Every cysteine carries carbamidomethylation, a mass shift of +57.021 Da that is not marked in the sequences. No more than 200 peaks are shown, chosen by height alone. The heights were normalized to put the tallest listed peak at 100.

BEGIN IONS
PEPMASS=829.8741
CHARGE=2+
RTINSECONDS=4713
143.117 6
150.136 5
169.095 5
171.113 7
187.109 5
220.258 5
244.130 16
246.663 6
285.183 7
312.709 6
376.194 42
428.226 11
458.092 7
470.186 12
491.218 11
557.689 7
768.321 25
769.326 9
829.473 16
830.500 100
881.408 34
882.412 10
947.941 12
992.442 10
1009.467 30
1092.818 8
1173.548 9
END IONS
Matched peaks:
| m/z | ion |
|---|---|
| 376.194 | y3 +SNR |
| 491.218 | y4 +D |
| 768.321 | y6 +NY |
| 881.408 | y7 +I |
| 1009.467 | y8 +Q |
| 244.130 | b3 +SGV |
| 992.442 | y8-NH3 |
| 470.186 | b5-NH3 |
| 769.326 | y6 13C |
| 882.412 | y7 13C |
Peptide: SGVENYQINYDSNR, 0.90
PTMs: none | Precursor mass error: +0.3 ppm | Share of listed intensity explained: 47% | Bonds covered: 6 of 13 | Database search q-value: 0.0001 | Protein: Uncharacterized protein (Bd2211, Q6ML12) | Neutral mass: 1657.734 Da

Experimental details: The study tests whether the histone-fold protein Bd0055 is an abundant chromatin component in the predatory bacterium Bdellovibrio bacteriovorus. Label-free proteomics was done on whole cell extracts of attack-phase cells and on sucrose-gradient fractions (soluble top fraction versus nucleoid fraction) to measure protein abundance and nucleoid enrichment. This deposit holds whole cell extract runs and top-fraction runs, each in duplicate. Experimental condition: organism: Bdellovibrio bacteriovorus; material: cells; extract: whole cell extract; method: Q Exactive, HCD, 120 min gradient. For digestion, trypsin was used. Dissociation method: HCD.